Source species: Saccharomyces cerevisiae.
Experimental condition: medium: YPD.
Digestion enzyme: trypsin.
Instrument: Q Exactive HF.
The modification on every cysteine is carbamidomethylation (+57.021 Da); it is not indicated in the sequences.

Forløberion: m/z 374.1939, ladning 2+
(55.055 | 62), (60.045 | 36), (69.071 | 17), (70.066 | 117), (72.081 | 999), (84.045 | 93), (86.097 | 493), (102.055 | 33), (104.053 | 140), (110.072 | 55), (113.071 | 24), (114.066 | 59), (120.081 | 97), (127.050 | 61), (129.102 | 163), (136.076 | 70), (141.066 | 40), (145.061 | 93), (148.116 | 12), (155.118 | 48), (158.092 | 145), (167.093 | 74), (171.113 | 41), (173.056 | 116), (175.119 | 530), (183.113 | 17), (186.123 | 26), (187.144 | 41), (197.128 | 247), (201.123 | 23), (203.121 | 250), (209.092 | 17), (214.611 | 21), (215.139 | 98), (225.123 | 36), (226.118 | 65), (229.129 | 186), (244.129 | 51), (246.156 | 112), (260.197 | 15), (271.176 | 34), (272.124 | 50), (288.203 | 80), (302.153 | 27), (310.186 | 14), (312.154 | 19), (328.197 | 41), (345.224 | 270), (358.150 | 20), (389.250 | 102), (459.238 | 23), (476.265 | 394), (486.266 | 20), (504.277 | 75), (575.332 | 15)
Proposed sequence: DGVMVAR (high)
Modifications: none; Calculated mass: 746.3745 Da; Precursor error: -1.7 ppm; Matched intensity: 54%; Backbone bonds with an ion: 5 of 6; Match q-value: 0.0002; Protein match: Pyruvate kinase 1 (CDC19, P00549); Location: 258-264; Species: Saccharomyces cerevisiae; Peptide ends: one end was not made by the enzyme
Fragment matches: y1 +R 175.119, y2 +A 246.156, y3 +V 345.224, y4 +M 476.265, y5 +V 575.332, b2 +DG 173.056, b3 +V 272.124, y1-NH3 158.092, y2-NH3 229.129, y3-NH3 328.197, y4-NH3 459.238, a2 145.061, a3 244.129, int. VA 171.113, int. MVA 302.153, imm(V) 72.081, imm(M) 104.053